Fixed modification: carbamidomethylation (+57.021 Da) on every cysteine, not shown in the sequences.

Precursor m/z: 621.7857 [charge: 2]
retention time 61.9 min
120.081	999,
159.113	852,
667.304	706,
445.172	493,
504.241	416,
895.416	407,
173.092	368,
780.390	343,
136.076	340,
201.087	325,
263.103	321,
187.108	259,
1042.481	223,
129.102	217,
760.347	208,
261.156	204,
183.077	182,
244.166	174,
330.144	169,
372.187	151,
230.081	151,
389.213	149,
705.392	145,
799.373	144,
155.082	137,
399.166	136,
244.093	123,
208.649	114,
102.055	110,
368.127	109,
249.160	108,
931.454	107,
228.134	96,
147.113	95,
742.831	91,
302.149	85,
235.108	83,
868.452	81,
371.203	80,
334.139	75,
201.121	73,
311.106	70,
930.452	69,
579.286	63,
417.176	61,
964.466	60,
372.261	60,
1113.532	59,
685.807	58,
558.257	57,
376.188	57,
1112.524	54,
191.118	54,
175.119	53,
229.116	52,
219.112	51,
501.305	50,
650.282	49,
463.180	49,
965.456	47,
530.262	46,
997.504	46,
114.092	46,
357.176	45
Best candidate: EAFDLYDQNK
Assignment confidence: 99%
Modified residues: none | Elemental formula: C55H79N13O20 | Monoisotopic mass: 1241.5564 Da | Matched intensity: 64% | Bonds covered: 8 of 9 | Measured neutral mass: 1241.557 Da | Order taken from the database: E1-A2
Fragment ions: {"102.06": "a1", "120.08": "imm(F)", "129.10": "y1-H2O", "136.08": "imm(Y)", "147.11": "y1", "173.09": "a2", "183.08": "b2-H2O", "191.12": "int(AF-CO)", "201.09": "b2", "201.12": "int(DL-CO)", "219.11": "int(AF)", "229.12": "int(DL)", "235.11": "int(FD-CO)", "244.09": "int(DQ)", "261.16": "y2", "263.10": "int(FD)", "330.14": "b3-H2O", "334.14": "int(AFD)", "371.20": "y3-H2O", "372.19": "y3-NH3", "376.19": "int(FDL)", "389.21": "y3", "445.17": "b4-H2O", "463.18": "b4", "504.24": "y4", "558.26": "b5-H2O", "650.28": "y5-NH3", "667.30": "y5", "780.39": "y6", "895.42": "y7", "1042.48": "y8"}

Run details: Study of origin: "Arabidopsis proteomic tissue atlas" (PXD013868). The sample was prepared from Arabidopsis thaliana. Experimental condition: strain: Columbia-0; genotype: wild type. Proteolysis was carried out with trypsin. Instrument used: Q Exactive HF. Fragmentation used: HCD.